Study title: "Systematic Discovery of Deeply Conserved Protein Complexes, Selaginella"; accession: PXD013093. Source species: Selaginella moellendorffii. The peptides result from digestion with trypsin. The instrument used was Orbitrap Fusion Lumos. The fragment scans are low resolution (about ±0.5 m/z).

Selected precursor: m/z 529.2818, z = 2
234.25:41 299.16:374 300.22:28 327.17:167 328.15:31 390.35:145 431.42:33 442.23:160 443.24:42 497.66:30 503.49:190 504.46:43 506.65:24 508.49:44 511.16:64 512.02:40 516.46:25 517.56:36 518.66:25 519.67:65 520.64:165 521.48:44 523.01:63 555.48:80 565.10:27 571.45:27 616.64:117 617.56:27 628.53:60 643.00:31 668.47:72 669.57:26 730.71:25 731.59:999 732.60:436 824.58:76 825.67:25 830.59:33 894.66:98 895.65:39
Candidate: YYDILGVSK
Match probability: 0.99
Close rivals: none
PTMs: none
Monoisotopic mass: 1056.5492 Da
Precursor error: -0.1 ppm
Peak assignments:
234.25 41 y(2)
299.16 374 a(2)
300.22 28 unknown
327.17 167 b(2)
328.15 31 unknown
390.35 145 y(4)
431.42 33 unknown
442.23 160 b(3)
443.24 42 b(3) iso1
497.66 30 unknown
503.49 190 y(5)
504.46 43 y(5) iso1
506.65 24 unknown
508.49 44 unknown
511.16 64 unknown
512.02 40 unknown
516.46 25 unknown
517.56 36 unknown
518.66 25 unknown
519.67 65 unknown
520.64 165 prec-H2O^2+
521.48 44 unknown
523.01 63 unknown
555.48 80 b(4)
565.10 27 unknown
571.45 27 unknown
616.64 117 y(6)
617.56 27 y(6) iso1
628.53 60 unknown
643.00 31 unknown
668.47 72 b(5)
669.57 26 b(5) iso1
730.71 25 unknown
731.59 999 y(7)
732.60 436 y(7) iso1
824.58 76 b(7)
825.67 25 b(7) iso1
830.59 33 unknown
894.66 98 y(8)
895.65 39 y(8) iso1